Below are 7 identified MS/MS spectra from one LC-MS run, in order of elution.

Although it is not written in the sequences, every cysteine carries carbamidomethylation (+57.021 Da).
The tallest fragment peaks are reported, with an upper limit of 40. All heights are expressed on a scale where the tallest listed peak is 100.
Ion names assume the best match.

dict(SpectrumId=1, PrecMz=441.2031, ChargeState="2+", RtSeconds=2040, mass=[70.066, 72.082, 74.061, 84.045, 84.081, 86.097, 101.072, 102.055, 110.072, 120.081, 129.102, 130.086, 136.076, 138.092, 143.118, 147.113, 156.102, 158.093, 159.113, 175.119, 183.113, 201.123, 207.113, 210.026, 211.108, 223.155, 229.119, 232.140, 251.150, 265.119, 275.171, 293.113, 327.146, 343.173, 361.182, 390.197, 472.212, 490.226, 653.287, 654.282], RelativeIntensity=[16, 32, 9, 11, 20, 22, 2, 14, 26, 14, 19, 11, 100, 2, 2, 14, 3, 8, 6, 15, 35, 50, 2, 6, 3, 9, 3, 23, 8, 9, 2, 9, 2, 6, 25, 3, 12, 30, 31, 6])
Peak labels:
- y1 +R, 175.12
- y2 +G, 232.14
- y3 +E, 361.18
- y4 +E, 490.23
- y5 +Y, 653.29
- y5²⁺, 327.15
- b2 +EV, 229.12
- y1-NH3, 158.09
- y3-H2O, 343.17
- y4-H2O, 472.21
- b2-H2O, 211.11
- a1, 102.06
- a2, 201.12
- int(YE-CO), 265.12
- int(YE), 293.11
- immonium V, 72.08
- immonium E-H2O, 84.05
- immonium Y, 136.08
Suggested sequence: EVYEEGR
Certainty: 99%

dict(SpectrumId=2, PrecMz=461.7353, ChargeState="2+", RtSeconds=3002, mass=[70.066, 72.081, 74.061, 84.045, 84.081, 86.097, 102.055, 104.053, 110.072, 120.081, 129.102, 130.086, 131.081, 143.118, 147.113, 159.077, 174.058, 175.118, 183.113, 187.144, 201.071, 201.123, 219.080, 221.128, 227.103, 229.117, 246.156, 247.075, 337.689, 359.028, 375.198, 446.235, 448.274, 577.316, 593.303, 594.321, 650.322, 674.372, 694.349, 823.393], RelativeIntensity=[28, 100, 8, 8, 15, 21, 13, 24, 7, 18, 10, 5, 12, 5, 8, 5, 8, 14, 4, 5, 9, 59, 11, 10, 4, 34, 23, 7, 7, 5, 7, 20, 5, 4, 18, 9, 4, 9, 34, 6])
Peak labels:
- y1 +R, 175.12
- y2 +A, 246.16
- y3 +E, 375.20
- y4 +A, 446.24
- y5 +F, 593.30
- y6 +T, 694.35
- y7 +E, 823.39
- b2 +VE, 229.12
- a2, 201.12
- immonium V, 72.08
- immonium T, 74.06
- immonium E-H2O, 84.05
- immonium E, 102.06
- immonium F, 120.08
Suggested sequence: VETFAEAR
Certainty: 99%

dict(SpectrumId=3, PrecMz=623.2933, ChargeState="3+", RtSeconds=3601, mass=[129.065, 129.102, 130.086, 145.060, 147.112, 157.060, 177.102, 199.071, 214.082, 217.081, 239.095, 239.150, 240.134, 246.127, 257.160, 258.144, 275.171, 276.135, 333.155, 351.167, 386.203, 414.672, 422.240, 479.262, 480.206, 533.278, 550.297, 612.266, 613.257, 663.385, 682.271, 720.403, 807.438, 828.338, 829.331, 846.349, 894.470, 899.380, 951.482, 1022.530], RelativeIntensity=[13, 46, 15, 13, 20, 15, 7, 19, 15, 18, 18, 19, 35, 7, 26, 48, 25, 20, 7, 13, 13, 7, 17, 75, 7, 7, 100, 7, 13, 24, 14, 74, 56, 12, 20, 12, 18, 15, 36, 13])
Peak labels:
- y1 +K, 147.11
- y2 +Q, 275.17
- y3 +F, 422.24
- y4 +G, 479.26
- y4²⁺, 240.13
- y5 +A, 550.30
- y6 +L, 663.39
- y7 +G, 720.40
- y8 +S, 807.44
- y9 +S, 894.47
- y10 +G, 951.48
- y11 +A, 1022.53
- b2 +QK, 257.16
- b3 +E, 386.20
- b7, 846.35
- y1-H2O, 129.10
- y1-NH3, 130.09
- y2-NH3, 258.14
- y5-NH3, 533.28
- b2-H2O, 239.15
- b5-H2O, 612.27
- b7-H2O, 828.34
- b7-H2O²⁺, 414.67
- b8-H2O, 899.38
- int(AG), 129.07
- int(GS), 145.06
- int(SE-H2O), 199.07
- int(SE), 217.08
- int(FQ), 276.14
- int(GFQ), 333.16
Suggested sequence: QKEEDSEAGSSGLAGFQK
Certainty: 99%

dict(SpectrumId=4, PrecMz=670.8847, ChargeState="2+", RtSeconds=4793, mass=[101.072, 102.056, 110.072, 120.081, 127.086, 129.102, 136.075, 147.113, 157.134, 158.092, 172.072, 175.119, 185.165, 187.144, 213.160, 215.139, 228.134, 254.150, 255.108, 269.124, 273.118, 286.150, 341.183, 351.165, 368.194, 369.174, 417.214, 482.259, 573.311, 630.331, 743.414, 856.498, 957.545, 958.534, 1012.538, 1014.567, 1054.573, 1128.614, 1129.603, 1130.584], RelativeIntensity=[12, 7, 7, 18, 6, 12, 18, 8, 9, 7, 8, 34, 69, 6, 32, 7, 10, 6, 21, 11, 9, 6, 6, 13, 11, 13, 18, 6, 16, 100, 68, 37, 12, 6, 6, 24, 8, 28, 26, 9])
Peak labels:
- y1 +R, 175.12
- y5, 573.31
- y6 +G, 630.33
- y7 +L, 743.41
- y8 +L, 856.50
- y9 +T, 957.55
- y10 +G, 1014.57
- y11 +N, 1128.61
- b2 +VL, 213.16
- y1-NH3, 158.09
- a2, 185.17
- int(NG), 172.07
- int(TL-CO), 187.14
- int(TL), 215.14
- int(LN), 228.13
- int(NGT-H2O), 255.11
- int(NGT), 273.12
- immonium Q, 101.07
Suggested sequence: VLNGTLLGGQNVR
Certainty: 99%

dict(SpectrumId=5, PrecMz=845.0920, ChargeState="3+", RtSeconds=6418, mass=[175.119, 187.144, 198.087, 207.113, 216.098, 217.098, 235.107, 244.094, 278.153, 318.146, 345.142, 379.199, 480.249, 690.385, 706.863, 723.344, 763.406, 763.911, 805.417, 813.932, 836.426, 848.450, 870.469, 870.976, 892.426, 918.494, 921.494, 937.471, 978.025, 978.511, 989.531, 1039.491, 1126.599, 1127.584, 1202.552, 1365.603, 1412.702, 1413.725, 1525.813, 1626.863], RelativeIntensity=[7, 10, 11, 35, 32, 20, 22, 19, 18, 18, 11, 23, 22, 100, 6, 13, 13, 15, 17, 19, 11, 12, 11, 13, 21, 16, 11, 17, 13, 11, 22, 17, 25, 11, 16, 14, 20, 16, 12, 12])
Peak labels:
- y2 +MK, 278.15
- y3 +T, 379.20
- y4 +T, 480.25
- y6 +PL, 690.39
- y7 +D, 805.42
- y8 +L, 918.49
- y9 +A, 989.53
- y10 +H, 1126.60
- y13 +GTQ, 1412.70
- y13²⁺, 706.86
- y14 +L, 1525.81
- y14²⁺, 763.41
- y15 +T, 1626.86
- y15²⁺, 813.93
- y16²⁺ +L, 870.47
- y18²⁺ +NT, 978.03
- b2 +FS, 235.11
- b2-H2O, 217.10
- b3-H2O, 318.15
- a2, 207.11
- int(TN-H2O), 198.09
- int(TN), 216.10
- int(NE), 244.09
- int(TNE), 345.14
- y14²⁺+i, 763.91
- y16²⁺+i, 870.98
Suggested sequence: FSTNENTLTLGTQHALDPLTTMK
Certainty: 99%
Source protein: Uncharacterized protein (LOC100802449, I1LWI5)
Protein's organism: Glycine max

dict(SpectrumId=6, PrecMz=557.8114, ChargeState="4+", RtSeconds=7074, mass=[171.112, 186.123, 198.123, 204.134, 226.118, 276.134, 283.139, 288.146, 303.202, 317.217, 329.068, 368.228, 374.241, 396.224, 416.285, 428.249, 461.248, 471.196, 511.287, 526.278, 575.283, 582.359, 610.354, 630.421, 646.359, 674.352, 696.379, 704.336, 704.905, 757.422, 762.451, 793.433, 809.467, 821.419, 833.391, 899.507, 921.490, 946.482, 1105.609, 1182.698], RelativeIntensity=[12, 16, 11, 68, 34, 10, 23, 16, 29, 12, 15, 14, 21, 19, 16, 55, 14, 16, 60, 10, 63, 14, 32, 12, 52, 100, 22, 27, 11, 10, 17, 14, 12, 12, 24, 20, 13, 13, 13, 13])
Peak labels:
- y2 +GK, 204.13
- y3 +V, 303.20
- y4 +A, 374.24
- y7 +FQI, 762.45
- y8 +H, 899.51
- y11 +GLL, 1182.70
- b2 +KG, 186.12
- b4 +EL, 428.25
- b5 +M(+15.99), 575.28
- b5²⁺, 288.15
- b6 +V, 674.35
- b7 +F, 821.42
- b5-CH4SO, 511.29
- b6-CH4SO, 610.35
- b7-CH4SO, 757.42
- a6, 646.36
- int(GL), 171.11
- int(PQ-CO), 198.12
- int(PQ), 226.12
- int(FQ), 276.13
- int(PQG), 283.14
- int(PQGL), 396.22
- int(LHFQ), 526.28
Suggested sequence: KGELM(+15.99)VFPQGLLHFQIAVGK
Certainty: 99%

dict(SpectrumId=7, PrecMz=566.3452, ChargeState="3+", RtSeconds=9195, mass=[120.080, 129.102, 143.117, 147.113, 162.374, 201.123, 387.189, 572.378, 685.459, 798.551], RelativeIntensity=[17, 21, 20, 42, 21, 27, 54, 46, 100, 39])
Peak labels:
- y1 +K, 147.11
- y6, 572.38
- y7 +L, 685.46
- y8 +L, 798.55
- b2 +LS, 201.12
- b4 +EG, 387.19
- y1-H2O, 129.10
Suggested sequence: LSEGIVQATLLALAGLK
Certainty: 90%

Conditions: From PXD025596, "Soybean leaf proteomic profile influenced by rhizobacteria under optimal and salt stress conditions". This one is from Glycine max. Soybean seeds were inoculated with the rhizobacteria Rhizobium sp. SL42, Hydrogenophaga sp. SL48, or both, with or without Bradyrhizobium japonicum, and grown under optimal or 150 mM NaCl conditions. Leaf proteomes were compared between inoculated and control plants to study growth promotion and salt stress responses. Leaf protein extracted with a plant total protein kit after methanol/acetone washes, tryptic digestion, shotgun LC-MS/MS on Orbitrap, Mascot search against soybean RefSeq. Conditions of this sample: material: leaf; setting: growth chamber, vermiculite; time: 28 days after planting. Peptides were produced with trypsin as the protease. Acquired on Q Exactive HF.